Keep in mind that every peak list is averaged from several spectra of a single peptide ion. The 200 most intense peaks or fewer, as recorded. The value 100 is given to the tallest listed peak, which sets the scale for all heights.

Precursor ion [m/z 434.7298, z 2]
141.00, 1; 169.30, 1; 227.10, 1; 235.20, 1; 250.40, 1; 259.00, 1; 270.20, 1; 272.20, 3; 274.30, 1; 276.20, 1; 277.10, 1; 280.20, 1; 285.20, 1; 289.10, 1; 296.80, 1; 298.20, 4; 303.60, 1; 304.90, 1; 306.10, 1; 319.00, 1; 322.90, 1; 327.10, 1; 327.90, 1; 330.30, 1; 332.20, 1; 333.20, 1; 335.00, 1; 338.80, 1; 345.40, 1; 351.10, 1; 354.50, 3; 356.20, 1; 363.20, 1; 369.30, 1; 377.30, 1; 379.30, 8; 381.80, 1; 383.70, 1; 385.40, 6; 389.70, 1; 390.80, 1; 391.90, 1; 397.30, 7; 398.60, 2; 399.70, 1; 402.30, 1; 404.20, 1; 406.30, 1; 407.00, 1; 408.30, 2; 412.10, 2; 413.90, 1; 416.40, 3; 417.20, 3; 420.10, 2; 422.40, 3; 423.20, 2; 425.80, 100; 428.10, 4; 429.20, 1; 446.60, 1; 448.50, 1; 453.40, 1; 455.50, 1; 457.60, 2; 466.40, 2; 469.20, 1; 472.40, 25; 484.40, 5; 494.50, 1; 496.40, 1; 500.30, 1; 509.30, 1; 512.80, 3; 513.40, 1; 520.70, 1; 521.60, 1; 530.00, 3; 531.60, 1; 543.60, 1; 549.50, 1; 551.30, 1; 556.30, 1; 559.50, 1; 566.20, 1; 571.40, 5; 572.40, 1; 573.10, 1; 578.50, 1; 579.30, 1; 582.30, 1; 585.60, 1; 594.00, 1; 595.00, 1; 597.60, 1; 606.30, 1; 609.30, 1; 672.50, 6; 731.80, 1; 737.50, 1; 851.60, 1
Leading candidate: E(pyro)DAVSPLR
Reliability: fairly confident
Other contenders: nothing close
Mods: cyclisation to pyroglutamate on E1
Share of listed intensity explained: 61%
Organism: Schizosaccharomyces pombe
Order not fixed by the main ion series: E1-A3, P6-R8
Peak annotations: 385.40 is y3, 472.40 is y4, 571.40 is y5, 298.20 is b3, 397.30 is b4, 484.40 is b5, 379.30 is b4-H2O or y7 2+, 425.80 is parent-H2O 2+, 572.40 is y5 iso1

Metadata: Sample organism: Schizosaccharomyces pombe. Fragmentation method: CID. Fragments were measured at unit resolution, so match them within 0.5 m/z.